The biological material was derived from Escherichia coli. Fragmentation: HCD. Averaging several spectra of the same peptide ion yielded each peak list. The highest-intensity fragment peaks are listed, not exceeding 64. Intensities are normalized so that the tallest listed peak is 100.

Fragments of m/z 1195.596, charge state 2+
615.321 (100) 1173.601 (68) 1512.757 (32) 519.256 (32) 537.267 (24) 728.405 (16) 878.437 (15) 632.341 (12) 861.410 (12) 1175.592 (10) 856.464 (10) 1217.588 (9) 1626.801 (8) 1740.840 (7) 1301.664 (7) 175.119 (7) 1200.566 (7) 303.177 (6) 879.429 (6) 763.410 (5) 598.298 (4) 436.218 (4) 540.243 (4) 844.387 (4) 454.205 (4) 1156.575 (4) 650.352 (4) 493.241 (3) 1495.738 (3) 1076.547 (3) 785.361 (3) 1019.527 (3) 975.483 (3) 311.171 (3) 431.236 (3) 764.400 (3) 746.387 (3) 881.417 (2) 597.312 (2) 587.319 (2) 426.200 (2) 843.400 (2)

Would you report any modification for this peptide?
Yes. Modification(s): cyclisation to pyroglutamate on Q1.

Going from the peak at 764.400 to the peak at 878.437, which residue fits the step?
Between the peaks lies a gap of 114.037, matching asparagine (N), for which the residue mass is 114.043.

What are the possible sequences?
Q(-17.03)PINTLNNPNQPGYQIPSQQR
How sure: confident

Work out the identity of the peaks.
615.321 y5 | 1173.601 y10 | 1512.757 y13 | 519.256 b5-18 | 537.267 b5 | 728.405 y6 | 878.437 b8 | 632.341 b6-18 | 861.410 b8-17 | 856.464 y7 | 1217.588 b11 | 1626.801 y14 | 1740.840 y15 | 1301.664 y11 | 175.119 y1 | 1200.566 b11-17 | 303.177 y2 | 879.429 b8+i | 598.298 y5-17 | 436.218 b4 | 454.205 int(NPNQ) | 1156.575 y10-17 | 650.352 b6 | 1495.738 y13-17 | 1076.547 y9 | 1019.527 y8 | 975.483 b9 | 431.236 y3 | 764.400 b7 | 746.387 b7-18 | 597.312 y5-18

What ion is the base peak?
Ion: y5. m/z: 615.321. Corresponds to the last 5 residues (PSQQR), charge 1+.

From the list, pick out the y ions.
y1, y2, y3, y5, y6, y7, y8, y9, y10, y11, y13, y14 and y15.